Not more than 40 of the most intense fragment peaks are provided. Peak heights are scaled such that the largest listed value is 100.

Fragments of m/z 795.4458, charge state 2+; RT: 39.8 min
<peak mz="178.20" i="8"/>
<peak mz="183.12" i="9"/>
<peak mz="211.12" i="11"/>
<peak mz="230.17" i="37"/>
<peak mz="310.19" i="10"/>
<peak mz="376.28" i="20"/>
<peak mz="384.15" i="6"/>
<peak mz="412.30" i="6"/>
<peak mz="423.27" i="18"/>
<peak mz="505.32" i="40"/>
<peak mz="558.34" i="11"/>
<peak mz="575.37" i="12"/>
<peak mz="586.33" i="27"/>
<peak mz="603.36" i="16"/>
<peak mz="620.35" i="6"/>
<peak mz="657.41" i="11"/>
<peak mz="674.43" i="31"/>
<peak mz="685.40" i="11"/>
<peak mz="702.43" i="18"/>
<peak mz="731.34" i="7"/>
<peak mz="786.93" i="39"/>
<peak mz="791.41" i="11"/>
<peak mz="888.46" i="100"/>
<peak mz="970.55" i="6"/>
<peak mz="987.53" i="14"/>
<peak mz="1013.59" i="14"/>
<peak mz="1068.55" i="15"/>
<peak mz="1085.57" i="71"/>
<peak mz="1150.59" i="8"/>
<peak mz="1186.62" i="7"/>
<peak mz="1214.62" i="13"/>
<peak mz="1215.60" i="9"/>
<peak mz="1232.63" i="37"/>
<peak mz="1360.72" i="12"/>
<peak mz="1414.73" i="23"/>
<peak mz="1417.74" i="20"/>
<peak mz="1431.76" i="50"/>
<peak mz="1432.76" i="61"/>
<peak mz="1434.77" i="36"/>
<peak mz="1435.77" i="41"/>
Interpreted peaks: y6 (888.46), b10 (1085.57), y2 (505.32), parent-NH3^2+ (786.93), cleaved tag (230.17), a6 (674.43), b5-NH3 (586.33), y1 (376.28), b4-NH3 (423.27), b6 (702.43), b5 (603.36), b10-NH3 (1068.55), y7 (987.53), b11 (1214.62), a5 (575.37), b6-NH3 (685.40), b2-NH3 (211.12), y5 (791.41), b3-NH3 (310.19), y8 (1150.59), a11 (1186.62), int PGND (384.15), y3 (620.35), b9 (970.55)
Leading candidate: RAVLYVPGNDEK(tmt) (secure)
Modifications: a TMT 6/10/11-plex tag on K12
Intensity explained: 61%
Backbone bonds with an ion: 7 of 11
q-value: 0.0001
Protein match: Citramalyl-CoA lyase, mitochondrial (Clybl, Q8R4N0)

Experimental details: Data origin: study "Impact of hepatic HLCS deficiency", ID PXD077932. The biological material was derived from Mus musculus. The sample: run type: fraction series; material: liver; genotype: Hlcs floxed; time: 24 h fasted; tmt mix: eGFP-injected control and iCre-injected Hlcs liver knockout; fraction: 18. Protease: trypsin. Instrument = Orbitrap Fusion Lumos; fragmentation = HCD.